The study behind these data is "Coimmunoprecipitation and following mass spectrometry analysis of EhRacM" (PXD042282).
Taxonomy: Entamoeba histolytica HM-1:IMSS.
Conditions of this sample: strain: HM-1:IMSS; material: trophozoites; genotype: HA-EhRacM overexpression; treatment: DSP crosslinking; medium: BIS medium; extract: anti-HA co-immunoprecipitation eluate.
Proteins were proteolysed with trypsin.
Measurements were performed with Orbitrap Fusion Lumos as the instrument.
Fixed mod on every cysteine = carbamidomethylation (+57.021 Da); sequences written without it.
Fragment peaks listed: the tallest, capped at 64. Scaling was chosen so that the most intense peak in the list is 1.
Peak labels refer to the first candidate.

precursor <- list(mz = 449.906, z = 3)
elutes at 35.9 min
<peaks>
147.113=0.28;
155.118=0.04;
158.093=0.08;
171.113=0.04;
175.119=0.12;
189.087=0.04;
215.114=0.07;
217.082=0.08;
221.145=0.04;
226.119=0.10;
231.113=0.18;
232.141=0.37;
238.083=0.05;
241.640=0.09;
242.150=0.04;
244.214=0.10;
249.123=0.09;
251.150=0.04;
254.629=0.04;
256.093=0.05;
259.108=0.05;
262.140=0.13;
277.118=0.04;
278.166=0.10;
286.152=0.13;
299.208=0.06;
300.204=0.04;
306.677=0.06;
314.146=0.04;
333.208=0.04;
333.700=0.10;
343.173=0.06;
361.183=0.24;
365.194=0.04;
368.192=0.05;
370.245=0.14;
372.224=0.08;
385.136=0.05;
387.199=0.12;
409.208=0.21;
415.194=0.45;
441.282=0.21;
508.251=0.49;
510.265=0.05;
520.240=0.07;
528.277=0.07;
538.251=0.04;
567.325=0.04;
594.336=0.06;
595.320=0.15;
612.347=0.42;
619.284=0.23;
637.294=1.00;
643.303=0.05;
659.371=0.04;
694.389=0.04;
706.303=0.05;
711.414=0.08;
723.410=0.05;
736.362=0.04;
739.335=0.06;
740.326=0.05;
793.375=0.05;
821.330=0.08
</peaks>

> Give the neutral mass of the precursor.
Using (m/z − 1.00728) × 3, the mass is 1346.696 Da.

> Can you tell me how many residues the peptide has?
Residue count: 13.

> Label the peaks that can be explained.
y1 +R: 175.119
y2 +G: 232.141
y3 +E: 361.183
y4 +F: 508.251
y4++: 254.629
y5 +E: 637.294
y6 +V: 736.362
b3 +KAV: 299.208
b4 +A: 370.245
b5 +A: 441.282
b5++: 221.145
b6++ +N: 278.166
b7 +G: 612.347
b7++: 306.677
b8 +V: 711.414
y1-NH3: 158.093
y2-NH3: 215.114
y3-H2O: 343.173
y5-H2O: 619.284
b7-H2O: 594.336
b7-NH3: 595.320
b8-NH3: 694.389
int(AV): 171.113
int(AVA): 242.150
int(EF-CO): 249.123
int(EF-H2O): 259.108
int(EF): 277.118
int(AANG): 314.146

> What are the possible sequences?
KAVAANGVEFEGR, 0.99